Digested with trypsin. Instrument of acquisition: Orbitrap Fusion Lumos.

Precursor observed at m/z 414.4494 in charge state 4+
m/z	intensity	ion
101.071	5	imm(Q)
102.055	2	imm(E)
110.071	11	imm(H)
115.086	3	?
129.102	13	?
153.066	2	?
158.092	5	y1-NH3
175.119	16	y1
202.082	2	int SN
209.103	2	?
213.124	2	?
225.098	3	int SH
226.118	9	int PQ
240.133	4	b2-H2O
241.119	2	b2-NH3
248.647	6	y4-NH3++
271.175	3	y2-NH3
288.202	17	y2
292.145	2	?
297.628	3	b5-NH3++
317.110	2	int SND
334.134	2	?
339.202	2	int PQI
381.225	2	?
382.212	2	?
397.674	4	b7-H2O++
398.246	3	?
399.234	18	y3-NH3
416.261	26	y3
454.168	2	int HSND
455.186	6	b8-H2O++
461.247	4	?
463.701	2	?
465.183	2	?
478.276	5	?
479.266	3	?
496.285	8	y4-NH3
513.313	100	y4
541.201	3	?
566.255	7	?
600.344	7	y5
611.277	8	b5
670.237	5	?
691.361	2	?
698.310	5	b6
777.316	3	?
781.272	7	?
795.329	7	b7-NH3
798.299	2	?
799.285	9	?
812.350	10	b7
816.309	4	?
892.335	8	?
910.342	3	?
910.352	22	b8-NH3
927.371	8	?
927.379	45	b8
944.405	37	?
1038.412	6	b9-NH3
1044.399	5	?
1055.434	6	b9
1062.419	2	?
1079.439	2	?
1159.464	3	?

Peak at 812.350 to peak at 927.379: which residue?
Peak-to-peak difference 115.029; matches aspartate (D), residue mass 115.027.

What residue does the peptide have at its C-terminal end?
Arginine [R].

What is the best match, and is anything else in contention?
1) KEESHSNDQSPQIR [high, 99%]

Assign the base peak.
The peak at m/z 513.313 is y4: the last 4 residues (PQIR), charge 1+.

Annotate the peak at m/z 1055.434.
That peak, m/z 1055.434, is b9: the first 9 residues (KEESHSNDQ), charge 1+.